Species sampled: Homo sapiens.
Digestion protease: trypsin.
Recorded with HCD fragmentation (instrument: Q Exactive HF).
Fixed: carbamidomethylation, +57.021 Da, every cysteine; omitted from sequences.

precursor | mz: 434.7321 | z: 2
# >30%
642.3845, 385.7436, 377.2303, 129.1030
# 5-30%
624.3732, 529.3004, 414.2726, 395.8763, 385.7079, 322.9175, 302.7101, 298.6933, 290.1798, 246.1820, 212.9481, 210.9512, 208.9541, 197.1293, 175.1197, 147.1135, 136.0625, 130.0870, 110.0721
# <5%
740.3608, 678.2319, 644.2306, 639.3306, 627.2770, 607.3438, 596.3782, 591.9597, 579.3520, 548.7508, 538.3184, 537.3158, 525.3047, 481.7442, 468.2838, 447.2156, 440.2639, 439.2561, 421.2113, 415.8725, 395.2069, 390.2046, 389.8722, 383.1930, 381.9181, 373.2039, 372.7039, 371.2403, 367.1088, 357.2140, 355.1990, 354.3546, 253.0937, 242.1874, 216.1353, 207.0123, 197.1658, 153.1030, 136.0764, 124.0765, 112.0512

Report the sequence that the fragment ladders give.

For precursor m/z 434.7321 and charge 2+: neutral mass 867.450 Da.

Take water plus a proton (19.018) as the start and read the y series from the C-terminus:
y1 147.1135: +128.0957 = K
y2 246.1820: +99.0685 = V
y 627.2770: +381.0950 = a gap, left open
y 740.3608: +113.0838 = L/I
MH+ - last y ion: 128.10 = K

b series | from N-terminus | start H+ (1.007):
b2 242.1874: +241.1801 = a gap consistent with K + L/I
b3 357.2140: +115.0266 = D

Across the two ladders, b 357.2140 to the complement of y 246.1820: 266.07 = a gap, left open

These steps get as far as KLD<266.07>VK, leaving the gaps open. L stands for leucine or isoleucine, which have the same mass.

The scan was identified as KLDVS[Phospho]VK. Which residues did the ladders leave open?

- VS[Phospho]: calculated 266.067, observed 266.07
Calculated mass 867.447 Da; observed 867.450 Da.

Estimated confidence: 99%
Peak annotations: {"y1": 147.1135, "y2": 246.1820, "y5": 627.2770, "y6": 740.3608, "b2": 242.1874, "b3": 357.2140, "y1-18": 129.1030, "y1-17": 130.0870, "y4-98": 414.2726, "y5-98": 529.3004, "y6-98": 642.3845, "b4-17": 439.2561, "b5-98": 525.3047, "b6-98": 624.3732, "p-98^2+": 385.7436}